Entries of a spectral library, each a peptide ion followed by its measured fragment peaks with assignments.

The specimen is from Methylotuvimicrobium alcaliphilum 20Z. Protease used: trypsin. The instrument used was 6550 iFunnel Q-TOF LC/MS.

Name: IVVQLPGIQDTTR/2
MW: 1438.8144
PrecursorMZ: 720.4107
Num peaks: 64
70.065 3 Imm-P
72.080 13 Imm-V
86.096 18 Imm-L/I
88.039 4 Imm-D
101.071 4 Imm-Q
129.101 3
136.076 3
169.132 3
175.119 3 y1
185.165 14 a2
192.104 3
197.129 7
201.122 3
213.160 17 b2
228.136 8
231.096 3
233.127 15
242.150 3
250.118 12
261.122 7
278.113 7
280.169 4
312.225 3 b3
335.133 10
341.217 5 internal VQL
360.190 6 y3-17
429.154 3
434.201 8
440.285 15 b4
443.260 10
444.233 3 y8^2
454.300 3
461.238 5
493.260 3
493.770 3
525.374 6 a5
534.295 4
544.279 5
553.372 20 b5
562.286 6
582.241 2
593.834 3
614.336 6 y11^2
642.363 13
656.265 3
713.329 3
714.366 5
714.885 4
715.329 3
722.378 17
722.862 15
723.893 100
790.410 3 y7
885.499 17
887.457 34 y8
896.433 4
986.546 3
1000.537 6 y9
1009.519 7
1087.591 9
1128.592 4 y10
1165.611 6
1186.659 5
1227.666 3 y11
How sure: near certain